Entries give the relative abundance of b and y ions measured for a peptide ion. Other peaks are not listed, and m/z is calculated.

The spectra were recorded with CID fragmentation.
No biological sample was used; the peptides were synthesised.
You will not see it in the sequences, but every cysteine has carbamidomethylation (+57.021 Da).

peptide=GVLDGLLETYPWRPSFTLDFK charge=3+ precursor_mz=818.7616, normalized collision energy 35
270.181 1 b3
294.181 6 y2
385.208 3 b4
409.208 1 y3
442.230 3 b5
555.314 17 b6
555.801 6 y9²⁺
623.340 3 y5
648.840 1 y10²⁺
668.398 15 b7
697.367 62 y11²⁺
750.896 5 b13²⁺
770.408 4 y6
778.898 75 y12²⁺
797.440 20 b8
799.422 8 b14²⁺
829.422 17 y13²⁺
857.440 1 y7
893.944 91 y14²⁺
898.488 19 b9
916.473 2 b16²⁺
950.486 100 y15²⁺
954.493 13 y8
966.996 1 b17²⁺
1007.028 13 y16²⁺
1023.538 1 b18²⁺
1035.538 43 y17²⁺
1061.551 10 b10
1081.052 3 b19²⁺
1093.052 62 y18²⁺
1110.594 2 y9
1149.594 26 y19²⁺
1154.586 3 b20²⁺

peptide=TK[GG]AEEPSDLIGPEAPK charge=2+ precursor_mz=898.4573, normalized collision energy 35
315.203 3 y3
344.193 9 b2
415.230 8 b3
444.245 2 y4
541.298 8 y5
544.273 7 b4
598.320 36 y6
599.801 5 b10²⁺
673.315 29 b5
711.404 9 y7
770.368 1 b6
824.488 13 y8
825.404 3 b15²⁺
847.933 4 y15²⁺
857.400 2 b7
939.515 3 y9
972.427 6 b8
1026.547 3 y10
1085.511 5 b9
1123.599 100 y11
1198.595 24 b10
1252.642 22 y12
1255.616 7 b11
1381.685 18 y13
1452.722 41 y14
1481.712 4 b13
1552.749 8 b14

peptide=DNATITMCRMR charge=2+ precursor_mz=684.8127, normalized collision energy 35
230.077 2 b2
402.162 2 b4
534.759 2 y8²⁺
570.278 3 y9²⁺
627.299 100 y10²⁺
854.379 2 y6
1063.466 2 b9
1194.506 3 b10

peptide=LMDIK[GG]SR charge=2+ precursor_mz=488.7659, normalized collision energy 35
175.119 3 y1
245.132 17 b2
262.151 14 y2
309.190 1 y4²⁺
360.159 21 b3
366.704 9 y5²⁺
401.710 1 b6²⁺
432.224 19 y6²⁺
473.243 8 b4
504.289 31 y3
617.373 16 y4
715.381 11 b5
732.400 100 y5
802.413 3 b6
863.440 6 y6

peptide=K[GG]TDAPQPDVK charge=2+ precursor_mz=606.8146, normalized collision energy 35
246.181 17 y2
344.193 13 b2
361.208 4 y3
458.261 100 y4
459.220 40 b3
484.228 3 b8²⁺
485.746 2 y9²⁺
530.257 45 b4
533.762 1 b9²⁺
586.320 5 y5
627.310 3 b5
683.372 65 y6
754.409 29 y7
755.368 91 b6
852.421 4 b7
869.436 48 y8
967.448 18 b8
970.484 43 y9
1066.516 23 b9

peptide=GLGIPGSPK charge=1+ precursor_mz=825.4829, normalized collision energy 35
244.166 4 y2
331.198 3 y3
341.218 1 b4
485.272 100 y5
582.325 17 b7
598.356 5 y6
655.377 9 y7
679.377 2 b8

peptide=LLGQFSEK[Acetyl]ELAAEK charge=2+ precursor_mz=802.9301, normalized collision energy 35
227.175 1 b2
276.155 5 y2
284.197 1 b3
347.193 23 y3
412.255 8 b4
418.230 26 y4
523.772 2 y9²⁺
531.314 25 y5
559.324 12 b5
594.319 1 b10²⁺
597.306 11 y10²⁺
629.838 3 b11²⁺
646.356 3 b6
660.356 22 y6
661.335 11 y11²⁺
689.846 47 y12²⁺
746.388 17 y13²⁺
775.398 6 b7
830.462 29 y7
945.504 7 b8
959.504 24 y8
1046.536 100 y9
1074.547 12 b9
1187.631 16 b10
1193.605 82 y10
1258.668 20 b11
1321.663 3 y11
1329.705 10 b12
1378.685 37 y12
1458.747 10 b13

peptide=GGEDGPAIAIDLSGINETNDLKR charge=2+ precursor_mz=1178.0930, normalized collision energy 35
416.141 7 b5
531.325 2 y4
584.231 2 b7
645.368 3 y5
680.365 3 y12²⁺
697.315 8 b8
746.416 9 y6
768.352 6 b9
794.420 2 y14²⁺
829.939 3 y15²⁺
875.458 6 y7
881.436 6 b10
886.481 4 y16²⁺
922.000 1 y17²⁺
989.501 28 y8
996.463 13 b11
999.037 100 y19²⁺
1056.550 9 y20²⁺
1102.585 5 y9
1109.547 5 b12
1121.072 4 y21²⁺
1159.607 25 y10
1196.579 2 b13
1246.639 28 y11
1253.601 2 b14
1359.723 46 y12
1366.685 3 b15
1474.750 36 y13
1587.834 19 y14
1609.770 1 b17
1658.871 44 y15
1771.955 5 y16
1824.861 1 b19
1940.045 3 y18

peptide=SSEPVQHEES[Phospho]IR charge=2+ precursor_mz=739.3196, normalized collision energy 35
288.203 14 y2
383.180 1 b7²⁺
401.167 1 b4
455.201 5 y3
489.706 2 y7²⁺
500.235 5 b5
539.240 100 y8²⁺
584.244 2 y4
587.766 47 y9²⁺
595.722 3 b10²⁺
628.294 5 b6
652.264 6 b11²⁺
695.804 11 y11²⁺
713.287 3 y5
765.353 6 b7
850.345 14 y6
894.395 8 b8
1023.438 7 b9
1077.472 4 y8
1174.525 5 y9
1303.520 4 b11